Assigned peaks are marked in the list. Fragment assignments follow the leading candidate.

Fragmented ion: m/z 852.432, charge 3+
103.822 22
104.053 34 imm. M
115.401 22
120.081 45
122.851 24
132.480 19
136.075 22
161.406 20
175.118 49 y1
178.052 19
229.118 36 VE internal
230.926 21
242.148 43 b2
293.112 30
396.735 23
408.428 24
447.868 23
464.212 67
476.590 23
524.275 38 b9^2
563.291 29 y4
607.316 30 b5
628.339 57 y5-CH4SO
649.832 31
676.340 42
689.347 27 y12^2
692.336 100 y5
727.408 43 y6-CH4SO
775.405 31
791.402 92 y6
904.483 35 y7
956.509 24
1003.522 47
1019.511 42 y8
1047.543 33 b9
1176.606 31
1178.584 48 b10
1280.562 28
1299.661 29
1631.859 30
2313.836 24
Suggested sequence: LQVEHPITEMTTGVDLVEQM[Oxidation]IR
Certainty: 90%
Modified residues: oxidation on M20
Matched intensity: 51%
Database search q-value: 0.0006
Source protein: Propionyl-CoA carboxylase alpha chain, mitochondrial (LOC116286391, A0A6P8GWY6)
Residues the ladder does not order: L1-Q2, V3-H5, P6-E9, T11-V14, Q19-I21

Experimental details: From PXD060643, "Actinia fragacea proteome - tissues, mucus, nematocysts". organism=Actinia fragacea. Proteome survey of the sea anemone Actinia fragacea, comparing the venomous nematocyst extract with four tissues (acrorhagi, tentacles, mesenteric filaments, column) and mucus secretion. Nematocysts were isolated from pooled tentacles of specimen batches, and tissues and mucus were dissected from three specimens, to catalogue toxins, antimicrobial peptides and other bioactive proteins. Proteins were digested with trypsin. MS used: Q Exactive HF.